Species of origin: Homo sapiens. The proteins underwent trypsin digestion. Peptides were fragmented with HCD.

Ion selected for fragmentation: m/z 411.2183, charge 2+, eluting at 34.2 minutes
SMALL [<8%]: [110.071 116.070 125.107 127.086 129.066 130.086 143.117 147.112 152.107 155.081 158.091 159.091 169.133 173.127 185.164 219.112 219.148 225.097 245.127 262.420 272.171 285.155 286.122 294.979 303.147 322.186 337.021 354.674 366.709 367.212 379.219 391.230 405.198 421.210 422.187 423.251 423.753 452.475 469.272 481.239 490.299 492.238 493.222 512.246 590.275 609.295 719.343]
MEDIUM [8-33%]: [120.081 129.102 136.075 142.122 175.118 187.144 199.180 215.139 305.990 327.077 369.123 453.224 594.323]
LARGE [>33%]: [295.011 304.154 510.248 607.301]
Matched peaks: 607.301 = y5, 304.154 = y5(2+), 510.248 = y4, 187.144 = a2, 215.139 = b2, 175.118 = y1, 120.081 = imm F, 453.224 = y3, 590.275 = y5-NH3, 322.186 = y2, 492.238 = y4-H2O, 155.081 = internal-PG, 493.222 = y4-NH3, 286.122 = internal-PGM, 127.086 = internal-PG-CO, 354.674 = y6(2+), 158.091 = y1-NH3
Candidate sequences:
1. LTPGMFR [99%]
Molecular formula: C37H60N10O9S | Theoretical neutral mass: 820.4265 Da | Mass error: -5.5 ppm | Bonds covered: 6 of 6 | Protein match: SLIT and NTRK-like protein 3 (SLITRK3, O94933) | Protein's organism: Homo sapiens | Neutral mass: 820.422 Da